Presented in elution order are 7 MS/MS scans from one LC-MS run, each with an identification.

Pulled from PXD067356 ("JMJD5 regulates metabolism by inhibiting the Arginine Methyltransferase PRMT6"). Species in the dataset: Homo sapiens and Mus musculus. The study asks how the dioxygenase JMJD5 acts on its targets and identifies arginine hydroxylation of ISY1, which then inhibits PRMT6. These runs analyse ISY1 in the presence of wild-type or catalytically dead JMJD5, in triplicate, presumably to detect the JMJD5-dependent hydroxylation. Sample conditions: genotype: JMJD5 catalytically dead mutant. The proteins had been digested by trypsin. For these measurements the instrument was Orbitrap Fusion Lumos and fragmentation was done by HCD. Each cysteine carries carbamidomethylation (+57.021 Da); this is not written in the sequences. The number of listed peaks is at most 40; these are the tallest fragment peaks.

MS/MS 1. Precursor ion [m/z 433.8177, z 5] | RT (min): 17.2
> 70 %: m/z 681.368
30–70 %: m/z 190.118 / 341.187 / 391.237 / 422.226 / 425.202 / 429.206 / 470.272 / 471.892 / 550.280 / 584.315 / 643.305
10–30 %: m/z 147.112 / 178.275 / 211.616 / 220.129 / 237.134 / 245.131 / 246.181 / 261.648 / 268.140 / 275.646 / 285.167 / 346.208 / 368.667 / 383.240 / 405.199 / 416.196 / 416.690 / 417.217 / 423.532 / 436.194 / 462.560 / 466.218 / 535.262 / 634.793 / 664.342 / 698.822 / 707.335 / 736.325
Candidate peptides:
  QRHQPSDLHADQAPNSHVK, probability 99%
Monoisotopic mass: 2164.0522 Da
Matched peaks: 147.112 [y1]; 211.616 [b3²⁺]; 237.134 [HV internal]; 246.181 [y2]; 268.140 [b2-NH3]; 275.646 [b4²⁺]; 285.167 [b2]; 341.187 [y6²⁺]; 383.240 [y3]; 405.199 [b3-NH3]; 416.196 [b7-H2O²⁺]; 416.690 [b7-NH3²⁺]; 422.226 [b3]; 425.202 [b7²⁺]; 429.206 [b11³⁺]; 436.194 [PNSH internal]; 470.272 [y4]; 471.892 [b12³⁺]; 535.262 [PNSHV internal]; 550.280 [b4]; 584.315 [y5]; 634.793 [b11-NH3²⁺]; 643.305 [b11²⁺]; 664.342 [y6-NH3]; 681.368 [y6]; 698.822 [b12-NH3²⁺]; 707.335 [b12²⁺]

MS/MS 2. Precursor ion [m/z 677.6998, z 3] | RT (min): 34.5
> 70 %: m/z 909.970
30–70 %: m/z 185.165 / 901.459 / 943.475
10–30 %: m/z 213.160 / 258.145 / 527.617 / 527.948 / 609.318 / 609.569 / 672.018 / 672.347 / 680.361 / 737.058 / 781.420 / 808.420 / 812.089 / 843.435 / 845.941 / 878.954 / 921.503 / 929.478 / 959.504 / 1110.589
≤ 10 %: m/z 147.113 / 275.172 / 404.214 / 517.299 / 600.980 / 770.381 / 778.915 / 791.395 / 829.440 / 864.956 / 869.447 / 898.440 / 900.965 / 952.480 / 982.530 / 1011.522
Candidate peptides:
  LVQENRELQLQYLEQK, probability 99%
Monoisotopic mass: 2030.0797 Da
Matched peaks: 147.113 [y1]; 185.165 [a2]; 213.160 [b2]; 258.145 [y2-NH3]; 275.172 [y2]; 404.214 [y3]; 517.299 [y4]; 672.018 [precursor-NH3³⁺]; 672.347 [precursor-NH3³⁺ iso1]; 680.361 [y5]; 781.420 [y12²⁺]; 791.395 [y6-NH3]; 808.420 [y6]; 845.941 [y13²⁺]; 869.447 [b7]; 900.965 [y14-H2O²⁺]; 901.459 [y14-NH3²⁺]; 909.970 [y14²⁺]; 921.503 [y7]; 959.504 [y15²⁺]; 982.530 [b8]; 1110.589 [b9]

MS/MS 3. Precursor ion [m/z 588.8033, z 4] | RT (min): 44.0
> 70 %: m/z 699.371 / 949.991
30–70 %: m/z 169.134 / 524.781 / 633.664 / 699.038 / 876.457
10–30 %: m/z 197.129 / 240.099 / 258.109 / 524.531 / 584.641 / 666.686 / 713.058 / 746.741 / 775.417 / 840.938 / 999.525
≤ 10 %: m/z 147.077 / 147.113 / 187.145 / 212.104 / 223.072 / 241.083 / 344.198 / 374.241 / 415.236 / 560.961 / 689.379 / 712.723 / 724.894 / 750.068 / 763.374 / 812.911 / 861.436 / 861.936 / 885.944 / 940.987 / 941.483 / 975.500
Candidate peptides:
  EQPVFAMTGLRWGSFRDAGVK, probability 90%
Monoisotopic mass: 2351.1845 Da
Matched peaks: 147.113 [y1]; 169.134 [PV-CO internal]; 197.129 [PV internal]; 240.099 [b2-H2O]; 241.083 [b2-NH3]; 258.109 [b2]; 344.198 [PVF internal]; 374.241 [y4]; 415.236 [PVFA internal]; 524.531 [y19⁴⁺]; 524.781 [y19⁴⁺ iso1]; 560.961 [y15³⁺]; 584.641 [y16³⁺]; 633.664 [y17³⁺]; 666.686 [y18³⁺]; 699.038 [y19³⁺]; 699.371 [y19³⁺ iso1]; 724.894 [y13²⁺]; 775.417 [y14²⁺]; 840.938 [y15²⁺]; 876.457 [y16²⁺]; 940.987 [y17-H2O²⁺]; 941.483 [y17-NH3²⁺]; 949.991 [y17²⁺]; 999.525 [y18²⁺]

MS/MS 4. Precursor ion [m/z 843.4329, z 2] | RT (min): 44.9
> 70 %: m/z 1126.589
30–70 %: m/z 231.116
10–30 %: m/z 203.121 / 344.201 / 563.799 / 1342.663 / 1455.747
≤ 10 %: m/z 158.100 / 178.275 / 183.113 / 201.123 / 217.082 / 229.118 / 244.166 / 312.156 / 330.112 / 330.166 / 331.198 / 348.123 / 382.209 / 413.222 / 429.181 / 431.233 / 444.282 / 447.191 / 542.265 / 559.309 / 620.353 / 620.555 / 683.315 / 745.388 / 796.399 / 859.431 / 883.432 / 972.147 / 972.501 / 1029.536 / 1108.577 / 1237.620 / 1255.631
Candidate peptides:
  MVISEPGLNWDISPK, probability 99%
Monoisotopic mass: 1684.8494 Da
Matched peaks: 183.113 [IS-H2O internal]; 201.123 [IS internal]; 203.121 [a2]; 217.082 [SE internal]; 229.118 [DI internal]; 231.116 [b2]; 244.166 [y2]; 312.156 [ISE-H2O internal]; 330.166 [ISE internal]; 331.198 [y3]; 344.201 [b3]; 382.209 [PGLN internal]; 413.222 [b4-H2O]; 431.233 [b4]; 444.282 [y4]; 542.265 [b5-H2O]; 559.309 [y5]; 563.799 [y10²⁺]; 683.315 [PGLNWD internal]; 745.388 [y6]; 859.431 [y7]; 1029.536 [y9]; 1108.577 [y10-H2O]; 1126.589 [y10]; 1237.620 [y11-H2O]; 1255.631 [y11]; 1342.663 [y12]; 1455.747 [y13]

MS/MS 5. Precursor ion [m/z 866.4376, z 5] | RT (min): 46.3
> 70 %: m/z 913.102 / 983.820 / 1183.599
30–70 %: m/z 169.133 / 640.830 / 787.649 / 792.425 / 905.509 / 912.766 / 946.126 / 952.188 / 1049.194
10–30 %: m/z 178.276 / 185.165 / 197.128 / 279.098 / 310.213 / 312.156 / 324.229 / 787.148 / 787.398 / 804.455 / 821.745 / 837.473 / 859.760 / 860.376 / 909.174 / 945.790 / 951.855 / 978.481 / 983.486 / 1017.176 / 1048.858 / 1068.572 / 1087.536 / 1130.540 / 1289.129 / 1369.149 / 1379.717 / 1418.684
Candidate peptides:
  LPIPDQQLYDPVLVCNSCYEHIQVSRARELMSQQLK, probability 85%
Monoisotopic mass: 4327.1552 Da
Matched peaks: 169.133 [PV-CO internal]; 197.128 [PV internal]; 279.098 [YD internal]; 310.213 [PVL internal]; 312.156 [DPV internal]; 324.229 [b3]; 792.425 [b7]; 821.745 [y20³⁺]; 859.760 [y21³⁺]; 905.509 [b8]; 913.102 [y22³⁺]; 946.126 [y23³⁺]; 983.820 [y24³⁺]; 1049.194 [y26³⁺]; 1068.572 [b9]; 1087.536 [y27³⁺]; 1183.599 [b10]; 1289.129 [y21²⁺]; 1369.149 [y22²⁺]; 1379.717 [b12]; 1418.684 [y23²⁺]

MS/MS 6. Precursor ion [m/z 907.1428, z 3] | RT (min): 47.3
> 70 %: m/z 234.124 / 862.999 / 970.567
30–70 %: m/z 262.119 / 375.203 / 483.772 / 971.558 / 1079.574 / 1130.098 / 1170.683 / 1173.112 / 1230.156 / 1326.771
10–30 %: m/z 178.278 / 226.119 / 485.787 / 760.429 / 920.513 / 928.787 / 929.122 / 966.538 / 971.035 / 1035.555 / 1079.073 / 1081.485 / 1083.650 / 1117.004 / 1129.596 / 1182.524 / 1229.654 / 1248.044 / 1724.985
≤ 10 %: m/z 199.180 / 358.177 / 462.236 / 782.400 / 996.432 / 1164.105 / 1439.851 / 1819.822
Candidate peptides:
  NFLSTSETDPSTLGVSLPIGERLSAK, probability 99%
Monoisotopic mass: 2718.4076 Da
Matched peaks: 234.124 [a2]; 262.119 [b2]; 358.177 [b3-NH3]; 375.203 [b3]; 462.236 [b4]; 485.787 [y9²⁺]; 760.429 [y7]; 862.999 [y17²⁺]; 920.513 [y18²⁺]; 970.567 [y9]; 971.035 [y19²⁺]; 1035.555 [y20²⁺]; 1079.073 [y21²⁺]; 1079.574 [y21²⁺ iso1]; 1083.650 [y10]; 1129.596 [y22²⁺]; 1130.098 [y22²⁺ iso1]; 1164.105 [y23-H2O²⁺]; 1170.683 [y11]; 1173.112 [y23²⁺]; 1229.654 [y24²⁺]; 1230.156 [y24²⁺ iso1]; 1326.771 [y13]; 1439.851 [y14]; 1724.985 [y17]

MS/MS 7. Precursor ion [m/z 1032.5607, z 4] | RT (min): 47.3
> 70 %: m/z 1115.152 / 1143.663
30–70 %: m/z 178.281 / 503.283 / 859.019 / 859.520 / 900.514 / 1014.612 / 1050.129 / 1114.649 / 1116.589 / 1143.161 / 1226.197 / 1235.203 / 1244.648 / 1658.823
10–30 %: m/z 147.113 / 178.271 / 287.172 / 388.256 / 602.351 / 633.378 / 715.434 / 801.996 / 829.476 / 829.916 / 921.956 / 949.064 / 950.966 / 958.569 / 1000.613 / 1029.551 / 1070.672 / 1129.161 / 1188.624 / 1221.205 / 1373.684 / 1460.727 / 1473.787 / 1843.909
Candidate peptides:
  [Acetyl]-MLARRKPVLPALTINPTIAEGPSPTSEGASEANLVDLQK, probability 90%
  MLARRK[Acetyl]PVLPALTINPTIAEGPSPTSEGASEANLVDLQK, probability 10%
The site of the modification is ambiguous.
Monoisotopic mass: 4126.2096 Da
Matched peaks, assuming the first: 147.113 [y1]; 388.256 [y3]; 503.283 [y4]; 602.351 [y5]; 715.434 [y6]; 801.996 [b14²⁺]; 829.476 [y7]; 829.916 [y16²⁺]; 859.019 [b15²⁺]; 859.520 [b15²⁺ iso1]; 900.514 [y8]; 921.956 [y18²⁺]; 949.064 [b17-H2O²⁺]; 1014.612 [b18²⁺]; 1029.551 [y9]; 1050.129 [b19²⁺]; 1114.649 [b20²⁺]; 1115.152 [b20²⁺ iso1]; 1116.589 [y10]; 1143.161 [b21²⁺]; 1143.663 [b21²⁺ iso1]; 1226.197 [b23-H2O²⁺]; 1235.203 [b23²⁺]; 1244.648 [y12]; 1373.684 [y13]; 1460.727 [y14]; 1658.823 [y16]